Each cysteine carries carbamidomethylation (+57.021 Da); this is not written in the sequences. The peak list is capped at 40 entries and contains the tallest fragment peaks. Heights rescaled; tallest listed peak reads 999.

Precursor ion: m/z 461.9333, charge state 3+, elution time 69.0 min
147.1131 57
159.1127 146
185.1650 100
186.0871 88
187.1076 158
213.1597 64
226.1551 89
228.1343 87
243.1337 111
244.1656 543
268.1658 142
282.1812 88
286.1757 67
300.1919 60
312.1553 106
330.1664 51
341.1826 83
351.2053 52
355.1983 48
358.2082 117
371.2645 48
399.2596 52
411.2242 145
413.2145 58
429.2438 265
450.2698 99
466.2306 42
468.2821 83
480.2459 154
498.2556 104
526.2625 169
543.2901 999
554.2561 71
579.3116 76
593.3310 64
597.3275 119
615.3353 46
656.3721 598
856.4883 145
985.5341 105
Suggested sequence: VSVIESLLNANPK
Reliability: high
Mods: none
Elemental formula: C61H106N16O20
Theoretical neutral mass: 1382.7769 Da
Precursor error: +0.8 ppm
Explained intensity: 84%
Protein: Uncharacterized protein (SMACR_00483, A0A8S8ZWY2)
Observed mass: 1382.778 Da
Order taken from the database: V1-S2
Ions assigned:
543.2901 → y5+
656.3721 → y6+
244.1656 → y2+
429.2438 → y4+
526.2625 → y5-NH3+
187.1076 → b2+
159.1127 → a2+
856.4883 → y8+
268.1658 → b3-H2O+
597.3275 → b6-H2O+
358.2082 → y3+
243.1337 → int IE
312.1553 → int IES-H2O
985.5341 → y9+
185.1650 → int VI-CO
226.1551 → y2-H2O+
282.1812 → int SVI-H2O
186.0871 → int NA
228.1343 → int LN
341.1826 → y3-NH3+
286.1757 → b3+
213.1597 → int VI
300.1919 → int SVI
413.2145 → int LNAN
147.1131 → y1+
399.2596 → b4+
330.1664 → int IES
371.2645 → a4+
615.3353 → b6+

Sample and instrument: Taxonomy: Sordaria macrospora. The sample: strain: R19027 (wild type); genotype: wild type; genome: PRJNA391581; material: mycelium; time: 7 days; medium: BMM liquid medium; method: trypsin digestion, pH 8. Proteins were digested with trypsin.